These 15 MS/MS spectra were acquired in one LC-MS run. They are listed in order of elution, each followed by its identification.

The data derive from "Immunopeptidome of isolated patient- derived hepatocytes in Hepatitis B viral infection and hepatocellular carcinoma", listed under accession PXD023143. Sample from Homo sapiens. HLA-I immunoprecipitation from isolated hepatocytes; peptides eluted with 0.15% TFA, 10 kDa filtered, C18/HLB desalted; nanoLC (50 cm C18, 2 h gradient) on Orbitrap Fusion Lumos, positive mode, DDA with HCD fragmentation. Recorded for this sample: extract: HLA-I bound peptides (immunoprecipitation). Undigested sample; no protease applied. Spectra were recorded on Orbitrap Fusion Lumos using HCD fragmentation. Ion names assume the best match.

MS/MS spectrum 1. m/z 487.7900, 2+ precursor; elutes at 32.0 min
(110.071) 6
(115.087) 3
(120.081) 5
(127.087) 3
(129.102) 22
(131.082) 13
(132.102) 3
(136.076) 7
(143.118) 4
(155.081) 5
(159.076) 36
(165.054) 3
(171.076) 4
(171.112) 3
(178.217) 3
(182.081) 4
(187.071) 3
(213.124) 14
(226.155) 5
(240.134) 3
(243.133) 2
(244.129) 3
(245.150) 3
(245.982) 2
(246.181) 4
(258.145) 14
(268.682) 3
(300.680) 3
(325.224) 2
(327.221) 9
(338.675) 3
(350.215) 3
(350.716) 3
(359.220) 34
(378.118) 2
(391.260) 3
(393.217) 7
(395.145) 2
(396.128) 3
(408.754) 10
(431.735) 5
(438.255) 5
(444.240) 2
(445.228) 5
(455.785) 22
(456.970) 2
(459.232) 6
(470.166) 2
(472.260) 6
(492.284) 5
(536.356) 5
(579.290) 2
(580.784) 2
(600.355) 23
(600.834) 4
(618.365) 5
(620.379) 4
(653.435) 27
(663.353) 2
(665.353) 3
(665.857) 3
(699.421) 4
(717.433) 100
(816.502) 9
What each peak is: 246.181 y2+ +KV; 393.217 y3+ +M(ox); 492.284 y4+ +V; 620.379 y5+ +K; 717.433 y6+ +P; 359.220 y6++; 816.502 y7+ +V; 408.754 y7++; 159.076 b2+ +SA; 258.145 b3+ +V; 653.435 y6-CH4SO+; 327.221 y6-CH4SO++; 240.134 b3-H2O+; 131.082 a2+; 143.118 int AV-CO; 171.112 int AV; 226.155 int PK; 325.224 int VPK; 472.260 int PKVM(ox); 600.355 int PKVM(ox)K
Ranked matches:
  SAVPKVM(ox)KV (99%)
Molecular formula: C43H79N11O12S | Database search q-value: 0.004 | Protein match: ADP-ribosylation factor-binding protein GGA1 (GGA1, Q9UJY5)

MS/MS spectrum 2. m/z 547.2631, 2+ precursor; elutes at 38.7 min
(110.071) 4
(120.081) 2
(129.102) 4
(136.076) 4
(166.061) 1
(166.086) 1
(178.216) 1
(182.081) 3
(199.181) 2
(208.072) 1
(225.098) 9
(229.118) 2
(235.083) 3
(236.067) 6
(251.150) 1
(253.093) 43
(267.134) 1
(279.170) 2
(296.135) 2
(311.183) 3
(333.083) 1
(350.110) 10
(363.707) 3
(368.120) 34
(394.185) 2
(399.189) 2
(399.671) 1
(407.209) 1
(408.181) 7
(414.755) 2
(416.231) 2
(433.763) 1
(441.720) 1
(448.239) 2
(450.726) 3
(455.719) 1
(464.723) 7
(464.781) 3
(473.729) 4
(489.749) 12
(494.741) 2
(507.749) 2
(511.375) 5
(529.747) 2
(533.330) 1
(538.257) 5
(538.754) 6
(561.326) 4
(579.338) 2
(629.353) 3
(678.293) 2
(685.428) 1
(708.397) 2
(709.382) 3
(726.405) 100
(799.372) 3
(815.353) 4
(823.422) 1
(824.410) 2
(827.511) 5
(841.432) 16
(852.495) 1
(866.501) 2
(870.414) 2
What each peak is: 166.086 y1+ +F; 279.170 y2+ +L; 416.231 y3+ +H; 629.353 y5+ +GR; 726.405 y6+ +P; 363.707 y6++; 841.432 y7+ +D; 489.749 y8++ +H; 253.093 b2+ +DH; 368.120 b3+ +D; 678.293 b6+ +PGR; 815.353 b7+ +H; 408.181 b7++; 464.723 b8++ +L; 709.382 y6-NH3+; 823.422 y7-H2O+; 824.410 y7-NH3+; 235.083 b2-H2O+; 350.110 b3-H2O+; 399.671 b7-NH3++; 455.719 b8-H2O++; 225.098 a2+; 538.257 precursor-H2O++; 538.754 precursor-NH3++; 251.150 int HL; 311.183 int PGR; 448.239 int PGRH; 561.326 int PGRHL; 110.071 immonium H; 120.081 immonium F
Ranked matches:
  DHDPGRHLF (99%)
Molecular formula: C48H68N16O14 | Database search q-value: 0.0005 | Protein match: N-acetyllactosaminide beta-1,3-N-acetylglucosaminyltransferase 3 (B3GNT3, Q9Y2A9)

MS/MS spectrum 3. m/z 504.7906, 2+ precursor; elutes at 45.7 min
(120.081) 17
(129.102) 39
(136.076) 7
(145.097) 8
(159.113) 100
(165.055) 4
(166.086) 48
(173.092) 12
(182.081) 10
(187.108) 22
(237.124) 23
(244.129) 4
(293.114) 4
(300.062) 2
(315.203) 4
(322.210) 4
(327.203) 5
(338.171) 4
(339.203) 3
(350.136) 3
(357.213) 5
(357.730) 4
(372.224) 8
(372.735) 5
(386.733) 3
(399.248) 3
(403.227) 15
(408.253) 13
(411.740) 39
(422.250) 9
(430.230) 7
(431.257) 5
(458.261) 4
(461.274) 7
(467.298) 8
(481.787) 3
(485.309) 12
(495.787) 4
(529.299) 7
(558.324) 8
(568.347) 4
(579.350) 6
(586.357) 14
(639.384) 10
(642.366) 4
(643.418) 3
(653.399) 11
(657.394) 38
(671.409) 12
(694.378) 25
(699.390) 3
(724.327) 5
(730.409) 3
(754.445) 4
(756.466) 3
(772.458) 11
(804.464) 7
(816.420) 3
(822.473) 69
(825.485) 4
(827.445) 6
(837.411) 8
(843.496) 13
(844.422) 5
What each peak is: 166.086 y1+ +F; 237.124 y2+ +A; 338.171 y3+ +T; 579.350 y5+ +KI; 694.378 y6+ +D; 822.473 y7+ +K; 411.740 y7++; 461.274 y8++ +V; 187.108 b2+ +SV; 315.203 b3+ +K; 430.230 b4+ +D; 558.324 b5+ +K; 671.409 b6+ +I; 772.458 b7+ +T; 386.733 b7++; 843.496 b8+ +A; 422.250 b8++; 804.464 y7-H2O+; 403.227 y7-NH3++; 653.399 b6-H2O+; 327.203 b6-H2O++; 754.445 b7-H2O+; 825.485 b8-H2O+; 159.113 a2+; 643.418 a6+; 495.787 precursor-H2O++; 145.097 int TA-CO; 173.092 int TA; 244.129 int KD; 357.213 int DKI; 372.224 int KDK; 458.261 int DKIT; 485.309 int KDKI; 120.081 immonium F
Ranked matches:
  SVKDKITAF (99%)
Molecular formula: C46H77N11O14 | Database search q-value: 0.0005 | Protein match: Complex I assembly factor ACAD9, mitochondrial (ACAD9, Q9H845)

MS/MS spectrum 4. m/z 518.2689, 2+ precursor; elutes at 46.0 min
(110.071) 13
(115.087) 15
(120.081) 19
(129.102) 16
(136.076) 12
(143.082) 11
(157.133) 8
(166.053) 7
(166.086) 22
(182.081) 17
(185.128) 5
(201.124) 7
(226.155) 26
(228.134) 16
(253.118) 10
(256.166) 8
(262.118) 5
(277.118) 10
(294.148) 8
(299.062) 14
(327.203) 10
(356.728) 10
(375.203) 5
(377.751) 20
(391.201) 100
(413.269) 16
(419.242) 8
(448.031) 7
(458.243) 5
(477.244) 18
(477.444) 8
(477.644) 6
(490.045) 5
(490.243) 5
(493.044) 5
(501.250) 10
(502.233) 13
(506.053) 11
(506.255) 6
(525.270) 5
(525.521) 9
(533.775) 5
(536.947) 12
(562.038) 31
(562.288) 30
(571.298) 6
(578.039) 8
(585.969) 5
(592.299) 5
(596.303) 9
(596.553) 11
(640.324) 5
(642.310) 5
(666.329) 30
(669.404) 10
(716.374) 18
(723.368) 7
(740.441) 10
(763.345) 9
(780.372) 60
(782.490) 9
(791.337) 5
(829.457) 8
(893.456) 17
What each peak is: 166.053 y1+ +M(ox); 294.148 y2+ +K; 391.201 y3+ +P; 666.329 y5+ +FQ; 780.372 y6+ +N; 893.456 y7+ +I; 143.082 b2+ +AA; 256.166 b3+ +I; 277.118 y2-NH3+; 327.203 y3-CH4SO+; 501.250 y4-H2O+; 502.233 y4-NH3+; 716.374 y6-CH4SO+; 763.345 y6-NH3+; 829.457 y7-CH4SO+; 115.087 a2+; 375.203 int INF; 120.081 immonium F
Ranked matches:
  AAINFQPKM(ox) (99%)
Molecular formula: C46H74N12O13S | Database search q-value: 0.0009 | Protein match: BBSome complex member BBS4 (BBS4, Q96RK4)

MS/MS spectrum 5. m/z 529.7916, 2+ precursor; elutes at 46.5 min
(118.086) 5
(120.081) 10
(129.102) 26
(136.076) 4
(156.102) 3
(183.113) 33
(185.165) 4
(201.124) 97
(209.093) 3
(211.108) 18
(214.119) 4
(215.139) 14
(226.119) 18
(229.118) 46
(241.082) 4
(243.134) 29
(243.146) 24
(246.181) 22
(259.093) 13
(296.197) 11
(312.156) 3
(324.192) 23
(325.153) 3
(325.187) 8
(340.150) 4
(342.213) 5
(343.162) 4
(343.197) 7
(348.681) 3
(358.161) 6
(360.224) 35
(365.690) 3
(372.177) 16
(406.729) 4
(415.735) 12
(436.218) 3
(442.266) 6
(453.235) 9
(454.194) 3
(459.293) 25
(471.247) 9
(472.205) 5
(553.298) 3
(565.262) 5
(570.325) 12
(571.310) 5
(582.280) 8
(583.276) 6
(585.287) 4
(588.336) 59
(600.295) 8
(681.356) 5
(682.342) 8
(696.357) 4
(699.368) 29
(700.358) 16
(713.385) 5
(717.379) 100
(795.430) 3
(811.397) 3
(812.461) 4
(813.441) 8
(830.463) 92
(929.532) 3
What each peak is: 118.086 y1+ +V; 246.181 y2+ +K; 360.224 y3+ +N; 459.293 y4+ +V; 588.336 y5+ +E; 717.379 y6+ +E; 830.463 y7+ +I; 415.735 y7++; 929.532 y8+ +V; 229.118 b2+ +EV; 471.247 b4+ +IE; 342.213 y3-H2O+; 343.197 y3-NH3+; 442.266 y4-NH3+; 570.325 y5-H2O+; 571.310 y5-NH3+; 700.358 y6-NH3+; 813.441 y7-NH3+; 406.729 y7-H2O++; 211.108 b2-H2O+; 324.192 b3-H2O+; 453.235 b4-H2O+; 582.280 b5-H2O+; 201.124 a2+; 214.119 int VN; 215.139 int IE-CO; 241.082 int EE-H2O; 243.134 int IE; 243.146 int NK; 259.093 int EE; 325.153 int EVN-H2O; 340.150 int EEV-H2O; 343.162 int EVN; 358.161 int EEV; 372.177 int IEE; 472.205 int EEVN
Ranked matches:
  EVIEEVNKV (99%)
Molecular formula: C46H79N11O17 | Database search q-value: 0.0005 | Protein match: Shootin-1 (SHTN1, A0MZ66)

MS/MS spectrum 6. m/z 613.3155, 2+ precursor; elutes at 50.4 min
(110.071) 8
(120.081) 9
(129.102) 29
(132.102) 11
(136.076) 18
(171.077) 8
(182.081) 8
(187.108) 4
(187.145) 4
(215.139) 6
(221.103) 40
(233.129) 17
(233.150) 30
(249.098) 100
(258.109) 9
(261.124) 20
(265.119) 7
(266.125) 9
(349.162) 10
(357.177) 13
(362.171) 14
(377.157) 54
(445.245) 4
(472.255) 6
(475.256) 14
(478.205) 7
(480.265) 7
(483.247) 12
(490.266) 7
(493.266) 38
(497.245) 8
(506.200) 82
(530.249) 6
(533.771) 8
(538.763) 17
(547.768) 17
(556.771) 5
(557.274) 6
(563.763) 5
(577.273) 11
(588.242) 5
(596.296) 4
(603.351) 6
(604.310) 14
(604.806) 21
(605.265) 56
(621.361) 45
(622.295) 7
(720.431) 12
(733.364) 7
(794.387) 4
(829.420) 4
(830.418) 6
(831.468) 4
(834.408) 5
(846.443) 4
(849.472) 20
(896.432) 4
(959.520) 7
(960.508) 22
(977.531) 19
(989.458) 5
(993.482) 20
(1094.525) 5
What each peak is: 132.102 y1+ +L; 233.150 y2+ +T; 493.266 y4+ +PY; 621.361 y5+ +K; 720.431 y6+ +V; 849.472 y7+ +E; 977.531 y8+ +Q; 249.098 b2+ +(pyro)-QH; 377.157 b3+ +Q; 506.200 b4+ +E; 605.265 b5+ +V; 733.364 b6+ +K; 830.418 b7+ +P; 993.482 b8+ +Y; 497.245 b8++; 1094.525 b9+ +T; 547.768 b9++; 215.139 y2-H2O+; 475.256 y4-H2O+; 603.351 y5-H2O+; 831.468 y7-H2O+; 959.520 y8-H2O+; 960.508 y8-NH3+; 480.265 y8-H2O++; 588.242 b5-NH3+; 538.763 b9-H2O++; 221.103 a2+; 349.162 a3+; 478.205 a4+; 577.273 a5+; 604.310 precursor-H2O++; 604.806 precursor-NH3++; 233.129 int PY-CO; 258.109 int QE; 261.124 int PY; 265.119 int YT; 266.125 int HQ; 357.177 int QEV; 362.171 int PYT; 490.266 int KPYT; 110.071 immonium H; 136.076 immonium Y
Ranked matches:
  (pyro)-QHQEVKPYTL (99%)
Molecular formula: C56H84N14O17 | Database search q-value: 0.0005 | Protein match: 5-formyltetrahydrofolate cyclo-ligase (MTHFS, P49914)

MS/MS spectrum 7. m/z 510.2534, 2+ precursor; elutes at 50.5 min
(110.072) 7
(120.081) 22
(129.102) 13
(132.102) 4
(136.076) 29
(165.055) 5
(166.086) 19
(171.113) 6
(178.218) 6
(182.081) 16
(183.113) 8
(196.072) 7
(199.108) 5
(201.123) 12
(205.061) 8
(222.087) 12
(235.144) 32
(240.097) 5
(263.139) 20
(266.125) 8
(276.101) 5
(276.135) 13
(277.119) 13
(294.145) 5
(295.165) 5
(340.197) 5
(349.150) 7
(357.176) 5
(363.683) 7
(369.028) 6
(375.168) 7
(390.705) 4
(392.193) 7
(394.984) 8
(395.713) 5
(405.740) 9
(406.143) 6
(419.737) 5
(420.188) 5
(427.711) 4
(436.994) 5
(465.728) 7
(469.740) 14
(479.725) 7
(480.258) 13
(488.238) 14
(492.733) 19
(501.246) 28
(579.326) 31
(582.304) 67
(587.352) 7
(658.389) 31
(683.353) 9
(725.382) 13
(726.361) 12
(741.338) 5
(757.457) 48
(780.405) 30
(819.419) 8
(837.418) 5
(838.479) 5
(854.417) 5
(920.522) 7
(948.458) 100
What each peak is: 166.086 y1+ +F; 294.145 y2+ +Q; 266.125 b2+ +HQ; 480.258 b4+ +TI; 579.326 b5+ +V; 726.361 b6+ +M(ox); 363.683 b6++; 854.417 b7+ +Q; 427.711 b7++; 276.135 y2-H2O+; 277.119 y2-NH3+; 501.246 precursor-H2O++; 375.168 int VM(ox)Q; 110.072 immonium H; 120.081 immonium F
Ranked matches:
  HQTIVM(ox)QF (99%)
Molecular formula: C45H70N12O13S | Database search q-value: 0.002 | Protein match: Hsp90 co-chaperone Cdc37 (CDC37, Q16543)

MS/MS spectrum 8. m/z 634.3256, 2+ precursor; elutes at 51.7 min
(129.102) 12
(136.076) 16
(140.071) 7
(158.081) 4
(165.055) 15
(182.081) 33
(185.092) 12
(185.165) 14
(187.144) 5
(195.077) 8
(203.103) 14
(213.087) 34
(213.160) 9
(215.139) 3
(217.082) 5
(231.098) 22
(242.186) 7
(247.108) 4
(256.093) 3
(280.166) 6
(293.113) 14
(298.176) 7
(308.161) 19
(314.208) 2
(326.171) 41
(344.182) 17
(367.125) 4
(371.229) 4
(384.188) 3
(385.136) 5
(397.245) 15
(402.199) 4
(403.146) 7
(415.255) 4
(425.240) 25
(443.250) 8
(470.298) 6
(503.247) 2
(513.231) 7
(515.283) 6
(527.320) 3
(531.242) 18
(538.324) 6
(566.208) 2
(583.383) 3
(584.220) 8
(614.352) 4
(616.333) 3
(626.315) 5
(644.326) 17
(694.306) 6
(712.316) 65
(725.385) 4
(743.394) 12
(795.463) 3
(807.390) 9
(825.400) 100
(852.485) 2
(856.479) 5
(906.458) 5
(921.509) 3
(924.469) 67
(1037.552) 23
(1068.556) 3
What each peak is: 182.081 y1+ +Y; 584.220 y5+; 712.316 y6+ +K; 825.400 y7+ +L; 924.469 y8+ +V; 1037.552 y9+ +I; 231.098 b2+ +ET; 344.182 b3+ +I; 443.250 b4+ +V; 293.113 y2-H2O+; 566.208 y5-H2O+; 694.306 y6-H2O+; 807.390 y7-H2O+; 906.458 y8-H2O+; 213.087 b2-H2O+; 326.171 b3-H2O+; 425.240 b4-H2O+; 538.324 b5-H2O+; 795.463 b7-H2O+; 852.485 b8-H2O+; 1068.556 b10-H2O+; 203.103 a2+; 415.255 a4+; 185.165 int IV-CO; 187.144 int TI-CO; 213.160 int IV; 215.139 int TI; 217.082 int SE; 242.186 int LK; 314.208 int TIV; 371.229 int LKE; 402.199 int KEGS; 403.146 int EGSE; 470.298 int VLKE; 136.076 immonium Y
Ranked matches:
  ETIVLKEGSEY (99%)
Molecular formula: C56H90N12O21 | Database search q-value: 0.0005 | Protein match: Rho GDP-dissociation inhibitor 2 (ARHGDIB, P52566)

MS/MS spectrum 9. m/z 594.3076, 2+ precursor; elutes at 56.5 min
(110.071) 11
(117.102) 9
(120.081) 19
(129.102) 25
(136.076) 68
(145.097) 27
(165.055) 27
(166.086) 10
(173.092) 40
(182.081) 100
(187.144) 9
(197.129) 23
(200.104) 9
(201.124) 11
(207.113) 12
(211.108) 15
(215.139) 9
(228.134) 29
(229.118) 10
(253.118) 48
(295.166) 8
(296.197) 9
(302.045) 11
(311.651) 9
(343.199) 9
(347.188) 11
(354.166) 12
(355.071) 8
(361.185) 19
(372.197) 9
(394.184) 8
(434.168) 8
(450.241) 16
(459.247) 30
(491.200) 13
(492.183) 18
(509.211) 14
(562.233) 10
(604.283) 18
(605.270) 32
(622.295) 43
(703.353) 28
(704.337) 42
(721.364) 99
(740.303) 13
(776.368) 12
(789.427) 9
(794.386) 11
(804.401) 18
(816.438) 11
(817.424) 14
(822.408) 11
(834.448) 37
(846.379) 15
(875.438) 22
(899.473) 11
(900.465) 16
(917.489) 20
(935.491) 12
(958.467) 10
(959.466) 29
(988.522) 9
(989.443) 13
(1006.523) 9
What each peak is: 182.081 y1+ +Y; 253.118 y2+ +A; 354.166 y3+ +T; 394.184 b3+ +QQH; 509.211 b4+ +D; 622.295 b5+ +I; 311.651 b5++; 721.364 b6+ +V; 361.185 b6++; 834.448 b7+ +I; 935.491 b8+ +T; 1006.523 b9+ +A; 491.200 b4-H2O+; 492.183 b4-NH3+; 604.283 b5-H2O+; 605.270 b5-NH3+; 703.353 b6-H2O+; 704.337 b6-NH3+; 816.438 b7-H2O+; 817.424 b7-NH3+; 917.489 b8-H2O+; 459.247 b8-H2O++; 988.522 b9-H2O+; 145.097 int TA-CO; 173.092 int TA; 187.144 int IT-CO; 197.129 int IT-H2O; 201.124 int DI-CO; 215.139 int IT; 229.118 int DI; 110.071 immonium H; 136.076 immonium Y
Ranked matches:
  QQHDIVITAY (99%)
Molecular formula: C53H82N14O17 | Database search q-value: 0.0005 | Protein match: Aldo-keto reductase family 1 member D1 (AKR1D1, P51857)

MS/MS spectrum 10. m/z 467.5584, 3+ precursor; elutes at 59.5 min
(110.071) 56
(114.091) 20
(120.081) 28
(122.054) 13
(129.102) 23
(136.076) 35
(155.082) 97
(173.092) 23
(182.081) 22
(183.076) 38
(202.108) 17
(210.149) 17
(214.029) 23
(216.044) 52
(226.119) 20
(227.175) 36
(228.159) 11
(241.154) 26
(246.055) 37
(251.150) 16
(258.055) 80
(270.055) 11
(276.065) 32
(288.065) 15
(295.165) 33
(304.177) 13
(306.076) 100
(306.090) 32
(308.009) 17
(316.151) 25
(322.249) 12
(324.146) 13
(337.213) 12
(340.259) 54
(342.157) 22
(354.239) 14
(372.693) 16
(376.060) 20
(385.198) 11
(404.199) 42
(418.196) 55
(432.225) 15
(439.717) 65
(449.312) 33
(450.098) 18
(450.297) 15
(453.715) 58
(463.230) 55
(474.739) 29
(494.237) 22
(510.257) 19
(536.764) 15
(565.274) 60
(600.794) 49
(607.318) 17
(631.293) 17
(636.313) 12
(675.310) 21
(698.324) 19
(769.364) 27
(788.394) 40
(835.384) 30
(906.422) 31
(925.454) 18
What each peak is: 182.081 y1+ +Y; 295.165 y2+ +L; 432.225 y3+ +H; 675.310 y5+ +NE; 788.394 y6+ +L; 925.454 y7+ +H; 463.230 y7++; 536.764 y8++ +F; 565.274 y9++ +G; 600.794 y10++ +A; 636.313 y11++ +A; 183.076 b2-H2O+; 173.092 a2+; 342.157 int GFH; 494.237 int HLNE; 110.071 immonium H; 120.081 immonium F; 136.076 immonium Y
Ranked matches:
  EAAGFHLNEHLY (99%)
Molecular formula: C64H89N17O19 | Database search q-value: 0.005 | Protein match: Calpain small subunit 1 (CAPNS1, P04632)

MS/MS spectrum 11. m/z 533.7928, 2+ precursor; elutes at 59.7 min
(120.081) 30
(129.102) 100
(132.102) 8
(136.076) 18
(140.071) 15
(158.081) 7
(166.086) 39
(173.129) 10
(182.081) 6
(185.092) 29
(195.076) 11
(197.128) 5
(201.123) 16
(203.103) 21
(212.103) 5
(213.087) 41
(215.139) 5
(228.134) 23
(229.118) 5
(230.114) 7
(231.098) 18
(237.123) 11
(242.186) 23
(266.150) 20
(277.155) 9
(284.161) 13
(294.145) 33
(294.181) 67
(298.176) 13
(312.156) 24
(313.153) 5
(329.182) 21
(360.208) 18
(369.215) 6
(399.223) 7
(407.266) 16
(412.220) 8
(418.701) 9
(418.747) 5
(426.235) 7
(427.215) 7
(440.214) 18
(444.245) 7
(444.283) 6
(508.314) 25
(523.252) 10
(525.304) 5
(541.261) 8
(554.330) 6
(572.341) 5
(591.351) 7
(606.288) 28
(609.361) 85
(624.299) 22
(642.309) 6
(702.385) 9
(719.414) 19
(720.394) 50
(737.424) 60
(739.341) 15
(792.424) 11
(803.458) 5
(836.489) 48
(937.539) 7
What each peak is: 166.086 y1+ +F; 294.181 y2+ +K; 407.266 y3+ +L; 508.314 y4+ +T; 609.361 y5+ +T; 737.424 y6+ +Q; 369.215 y6++; 836.489 y7+ +V; 418.747 y7++; 937.539 y8+ +T; 231.098 b2+ +ET; 277.155 y2-NH3+; 591.351 y5-H2O+; 719.414 y6-H2O+; 720.394 y6-NH3+; 360.208 y6-H2O++; 213.087 b2-H2O+; 312.156 b3-H2O+; 440.214 b4-H2O+; 541.261 b5-H2O+; 642.309 b6-H2O+; 203.103 a2+; 173.129 int TV-CO; 197.128 int TL-H2O; 201.123 int TV; 212.103 int QT-H2O; 215.139 int TL; 228.134 int VQ; 230.114 int QT; 242.186 int LK; 329.182 int TVQ; 444.245 int QTTL; 444.283 int TTLK; 120.081 immonium F
Ranked matches:
  ETVQTTLKF (99%)
Molecular formula: C48H79N11O16 | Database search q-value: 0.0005 | Protein match: RWD domain-containing protein 1 (RWDD1, Q9H446)

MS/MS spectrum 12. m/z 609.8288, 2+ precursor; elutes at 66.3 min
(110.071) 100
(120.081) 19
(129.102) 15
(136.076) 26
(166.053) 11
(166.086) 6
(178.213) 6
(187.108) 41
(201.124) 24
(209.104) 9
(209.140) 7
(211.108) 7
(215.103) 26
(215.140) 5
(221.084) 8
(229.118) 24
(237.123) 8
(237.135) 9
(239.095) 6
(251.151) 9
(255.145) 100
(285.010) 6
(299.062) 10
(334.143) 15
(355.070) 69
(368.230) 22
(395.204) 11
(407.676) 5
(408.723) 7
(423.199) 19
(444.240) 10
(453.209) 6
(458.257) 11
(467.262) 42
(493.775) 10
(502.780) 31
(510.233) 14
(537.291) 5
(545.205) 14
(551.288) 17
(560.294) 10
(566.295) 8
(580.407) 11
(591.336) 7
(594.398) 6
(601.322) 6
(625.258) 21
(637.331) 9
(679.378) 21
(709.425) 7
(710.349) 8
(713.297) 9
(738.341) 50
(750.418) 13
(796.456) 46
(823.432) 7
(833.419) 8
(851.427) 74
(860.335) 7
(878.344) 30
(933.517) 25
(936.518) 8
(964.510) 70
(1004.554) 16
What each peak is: 255.145 y2+ +HV; 368.230 y3+ +L; 594.398 y5+ +LI; 709.425 y6+ +D; 796.456 y7+ +S; 933.517 y8+ +H; 467.262 y8++; 1004.554 y9+ +A; 502.780 y9++; 215.103 b2+ +DV; 423.199 b4+ +AH; 510.233 b5+ +S; 625.258 b6+ +D; 738.341 b7+ +L; 851.427 b8+ +I; 964.510 b9+ +L; 551.288 b10++ +H; 237.135 y2-H2O+; 458.257 y8-H2O++; 493.775 y9-H2O++; 833.419 b8-H2O+; 187.108 a2+; 395.204 a4+; 710.349 a7+; 823.432 a8+; 936.518 a9+; 201.124 int DL-CO; 209.104 int AH; 229.118 int DL; 251.151 int LH; 453.209 int HSDL; 110.071 immonium H
Ranked matches:
  DVAHSDLILHV (99%)
Molecular formula: C54H87N15O17 | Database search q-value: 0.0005 | Protein match: Putative GTP-binding protein 6 (GTPBP6, O43824)

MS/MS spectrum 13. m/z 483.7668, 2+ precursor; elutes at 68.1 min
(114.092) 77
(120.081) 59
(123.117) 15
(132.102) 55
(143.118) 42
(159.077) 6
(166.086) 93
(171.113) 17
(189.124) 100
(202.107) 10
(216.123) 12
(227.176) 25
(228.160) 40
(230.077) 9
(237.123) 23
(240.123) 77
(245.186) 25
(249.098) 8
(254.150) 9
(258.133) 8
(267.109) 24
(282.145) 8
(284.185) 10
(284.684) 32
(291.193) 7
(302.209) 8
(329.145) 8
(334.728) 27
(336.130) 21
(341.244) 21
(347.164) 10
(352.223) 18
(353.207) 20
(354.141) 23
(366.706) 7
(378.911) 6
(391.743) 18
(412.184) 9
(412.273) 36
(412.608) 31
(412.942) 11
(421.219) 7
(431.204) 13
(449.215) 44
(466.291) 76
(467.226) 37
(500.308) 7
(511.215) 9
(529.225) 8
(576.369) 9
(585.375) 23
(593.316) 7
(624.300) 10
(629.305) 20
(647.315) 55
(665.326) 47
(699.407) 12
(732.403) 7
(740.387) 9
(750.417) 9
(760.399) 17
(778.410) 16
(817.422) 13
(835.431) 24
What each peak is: 132.102 y1+ +L; 189.124 y2+ +G; 302.209 y3+ +L; 500.308 y5+ +PT; 267.109 b2+ +EH; 354.141 b3+ +S; 467.226 b4+ +L; 665.326 b6+ +PT; 778.410 b7+ +L; 835.431 b8+ +G; 114.092 y1-H2O+; 171.113 y2-H2O+; 249.098 b2-H2O+; 336.130 b3-H2O+; 449.215 b4-H2O+; 647.315 b6-H2O+; 760.399 b7-H2O+; 817.422 b8-H2O+; 750.417 a7+
Ranked matches:
  EHSLPTLGL (99%)
Molecular formula: C43H71N11O14 | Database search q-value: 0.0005 | Protein match: Endothelin-converting enzyme 1 (ECE1, P42892)

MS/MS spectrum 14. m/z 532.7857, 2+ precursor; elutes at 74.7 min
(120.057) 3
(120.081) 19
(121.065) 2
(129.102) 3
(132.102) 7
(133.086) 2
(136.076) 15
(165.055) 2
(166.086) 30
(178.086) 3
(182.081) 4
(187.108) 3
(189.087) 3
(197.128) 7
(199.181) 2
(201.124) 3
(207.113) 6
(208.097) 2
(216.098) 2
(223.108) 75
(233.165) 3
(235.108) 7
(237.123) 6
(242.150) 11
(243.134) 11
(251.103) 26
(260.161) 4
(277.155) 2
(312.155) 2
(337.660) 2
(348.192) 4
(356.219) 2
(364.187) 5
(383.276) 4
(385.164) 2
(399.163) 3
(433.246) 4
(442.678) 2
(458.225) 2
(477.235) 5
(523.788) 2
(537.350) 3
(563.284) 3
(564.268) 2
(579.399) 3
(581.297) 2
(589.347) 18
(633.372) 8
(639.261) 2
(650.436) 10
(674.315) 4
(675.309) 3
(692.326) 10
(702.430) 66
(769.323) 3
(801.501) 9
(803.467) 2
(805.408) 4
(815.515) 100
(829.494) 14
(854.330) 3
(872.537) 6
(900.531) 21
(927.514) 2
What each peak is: 132.102 y1+ +L; 260.161 y2+ +Q; 235.108 b2+ +YA; 348.192 b3+ +I; 477.235 b4+ +E; 564.268 b5+ +S; 692.326 b6+ +Q; 805.408 b7+ +L; 242.150 y2-H2O+; 243.134 y2-NH3+; 356.219 y3-NH3+; 674.315 b6-H2O+; 207.113 a2+; 136.076 immonium Y
Ranked matches:
  YAIESQLQL (90%)
Molecular formula: C48H77N11O16 | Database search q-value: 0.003 | Protein match: Kynureninase (KYNU, Q16719)
Probably mixed in: SYILRPVAF, 2+, precursor 533.31. Ions: 166.086 y1+; 237.123 y2+; 251.103 b2+; 364.187 b3+; 433.246 y4+; 589.347 y5+; 633.372 b5+; 702.430 y6+; 815.515 y7+; 829.494 b7+; 900.531 b8+

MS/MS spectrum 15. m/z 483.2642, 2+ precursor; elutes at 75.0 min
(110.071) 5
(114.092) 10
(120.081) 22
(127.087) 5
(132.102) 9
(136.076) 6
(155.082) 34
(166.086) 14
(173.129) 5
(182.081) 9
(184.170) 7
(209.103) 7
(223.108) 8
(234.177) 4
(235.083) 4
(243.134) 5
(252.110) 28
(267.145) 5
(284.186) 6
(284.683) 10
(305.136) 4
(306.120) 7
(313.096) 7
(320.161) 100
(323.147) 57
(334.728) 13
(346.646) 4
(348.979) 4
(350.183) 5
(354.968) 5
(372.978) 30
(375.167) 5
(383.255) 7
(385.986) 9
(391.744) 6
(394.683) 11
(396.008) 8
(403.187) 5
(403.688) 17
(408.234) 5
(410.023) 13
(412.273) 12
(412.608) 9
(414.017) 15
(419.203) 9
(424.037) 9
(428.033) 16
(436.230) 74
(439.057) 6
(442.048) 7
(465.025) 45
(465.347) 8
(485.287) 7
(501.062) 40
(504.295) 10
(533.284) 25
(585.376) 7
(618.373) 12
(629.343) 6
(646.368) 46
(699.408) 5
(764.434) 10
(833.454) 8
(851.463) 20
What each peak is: 166.086 y1+ +F; 223.108 y2+ +G; 320.161 y3+ +P; 252.110 b2+ +NH; 323.147 b3+ +A; 436.230 b4+ +L; 533.284 b5+ +P; 267.145 b5++; 646.368 b6+ +L; 235.083 b2-NH3+; 305.136 b3-H2O+; 306.120 b3-NH3+; 419.203 b4-NH3+; 629.343 b6-NH3+; 408.234 a4+; 618.373 a6+; 127.087 int PG-CO; 155.082 int PG; 209.103 int HA; 110.071 immonium H; 120.081 immonium F
Ranked matches:
  NHALPLPGF (99%)
Molecular formula: C46H68N12O11 | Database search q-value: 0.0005 | Protein match: Nucleotide sugar transporter SLC35B4 (SLC35B4, Q969S0)